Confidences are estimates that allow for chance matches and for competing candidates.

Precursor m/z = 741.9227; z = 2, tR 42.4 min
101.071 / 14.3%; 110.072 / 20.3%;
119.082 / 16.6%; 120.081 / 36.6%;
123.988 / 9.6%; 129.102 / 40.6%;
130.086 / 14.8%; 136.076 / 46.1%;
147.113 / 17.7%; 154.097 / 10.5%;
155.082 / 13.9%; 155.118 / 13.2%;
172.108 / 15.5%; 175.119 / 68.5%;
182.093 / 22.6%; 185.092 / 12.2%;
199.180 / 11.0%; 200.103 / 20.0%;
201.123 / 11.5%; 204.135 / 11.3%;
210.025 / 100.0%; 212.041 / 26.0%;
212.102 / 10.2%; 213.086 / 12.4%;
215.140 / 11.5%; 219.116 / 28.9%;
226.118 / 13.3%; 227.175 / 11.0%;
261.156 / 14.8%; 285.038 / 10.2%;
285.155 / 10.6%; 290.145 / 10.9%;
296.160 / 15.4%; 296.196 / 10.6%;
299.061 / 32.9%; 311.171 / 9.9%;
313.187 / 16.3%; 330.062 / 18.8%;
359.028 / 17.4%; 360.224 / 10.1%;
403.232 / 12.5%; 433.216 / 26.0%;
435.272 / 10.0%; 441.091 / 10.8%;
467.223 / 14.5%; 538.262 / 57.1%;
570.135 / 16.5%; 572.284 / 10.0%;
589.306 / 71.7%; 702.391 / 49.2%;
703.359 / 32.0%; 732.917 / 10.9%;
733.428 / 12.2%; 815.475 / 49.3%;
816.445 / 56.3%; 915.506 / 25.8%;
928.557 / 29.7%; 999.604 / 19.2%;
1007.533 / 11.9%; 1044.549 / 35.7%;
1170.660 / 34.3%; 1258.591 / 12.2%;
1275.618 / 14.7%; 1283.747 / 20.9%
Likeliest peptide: QALGNALLLGVGGSGR
Conf.: confident
Could also be: none
PTMs: none
Calculated mass: 1481.8314 Da
Mass error: -0.4 ppm
Cleavages seen: 9 of 15
Precursor neutral mass: 1481.831 Da
Stretches of unproven order: Q1-A2, G4-N5, G10-V11, G12-G15
Annotation:
| m/z | ion |
|---|---|
| 589.306 | y7 |
| 175.119 | y1 |
| 538.262 | b6-NH3 |
| 815.475 | y9 |
| 702.391 | y8 |
| 1170.660 | y13 |
| 928.557 | y10 |
| 433.216 | y5 |
| 182.093 | b2-H2O |
| 1283.747 | y14 |
| 200.103 | b2 |
| 999.604 | y11 |
| 313.187 | b3 |
| 172.108 | a2 |
| 296.160 | b3-NH3 |
| 467.223 | b5-NH3 |
| 101.071 | a1 |
| 732.917 | precursor-H2O^2+ |
| 285.155 | internal-LGN |
| 572.284 | y7-NH3 |

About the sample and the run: In terms of species, the sample is from Homo sapiens. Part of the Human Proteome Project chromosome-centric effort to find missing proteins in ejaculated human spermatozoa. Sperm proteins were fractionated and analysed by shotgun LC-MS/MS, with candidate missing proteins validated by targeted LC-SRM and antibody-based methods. The sample: material: ejaculated spermatozoa. Enzyme used for proteolysis: trypsin. Fragment ions were generated by HCD.